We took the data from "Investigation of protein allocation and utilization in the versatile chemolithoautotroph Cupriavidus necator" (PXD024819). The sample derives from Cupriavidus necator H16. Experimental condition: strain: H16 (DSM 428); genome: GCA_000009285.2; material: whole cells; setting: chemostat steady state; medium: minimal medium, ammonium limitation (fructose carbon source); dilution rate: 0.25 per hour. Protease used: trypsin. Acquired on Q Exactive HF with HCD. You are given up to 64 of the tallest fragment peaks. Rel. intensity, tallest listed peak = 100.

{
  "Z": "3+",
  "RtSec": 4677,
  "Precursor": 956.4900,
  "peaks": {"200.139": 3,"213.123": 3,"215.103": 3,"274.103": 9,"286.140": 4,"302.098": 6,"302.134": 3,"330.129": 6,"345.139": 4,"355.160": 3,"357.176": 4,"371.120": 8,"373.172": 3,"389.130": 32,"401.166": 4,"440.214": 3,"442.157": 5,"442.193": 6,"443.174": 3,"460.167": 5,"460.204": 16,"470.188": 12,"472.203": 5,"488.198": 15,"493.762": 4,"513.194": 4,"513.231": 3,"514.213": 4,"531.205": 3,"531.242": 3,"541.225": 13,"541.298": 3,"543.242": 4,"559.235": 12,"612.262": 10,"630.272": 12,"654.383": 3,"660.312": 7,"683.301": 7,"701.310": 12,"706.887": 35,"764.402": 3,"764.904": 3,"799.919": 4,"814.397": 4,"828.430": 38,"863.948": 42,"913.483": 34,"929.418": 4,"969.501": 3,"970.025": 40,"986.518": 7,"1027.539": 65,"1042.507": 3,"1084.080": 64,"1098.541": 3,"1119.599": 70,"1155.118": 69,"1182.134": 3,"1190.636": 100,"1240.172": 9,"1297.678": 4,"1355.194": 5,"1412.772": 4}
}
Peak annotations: 660.312 y6, 986.518 y9, 493.762 y9 2+, 1412.772 y13, 706.887 y13 2+, 764.402 y14 2+, 799.919 y15 2+, 828.430 y16 2+, 863.948 y17 2+, 913.483 y18 2+, 970.025 y19 2+, 1027.539 y20 2+, 1084.080 y21 2+, 1119.599 y22 2+, 1155.118 y23 2+, 1190.636 y24 2+, 1240.172 y25 2+, 1297.678 y26 2+, 1355.194 y27 2+, 274.103 b3, 389.130 b4, 488.198 b5, 559.235 b6, 630.272 b7, 701.310 b8, 814.397 b9, 929.418 b10, 1042.507 b11, 969.501 y9-NH3, 1098.541 y10-NH3, 371.120 b4-H2O, 470.188 b5-H2O, 541.225 b6-H2O, 612.262 b7-H2O, 683.301 b8-H2O, 460.204 a5, 531.242 a6, 215.103 DV internal, 286.140 DVA internal, 302.098 ADD internal, 330.129 DDV internal, 357.176 DVAA internal, 401.166 ADDV internal, 764.904 y14 2+ 13C
Sequence: SADDVAAALDLVAGADALIEGLRPGAMER - 99%
Molecular formula: C121H203N35O43S; Mass error: -0.5 ppm; Share of listed intensity explained: 92%; Protein match: CoA transferase (caiB, Q0KE87); Measured neutral mass: 2866.448 Da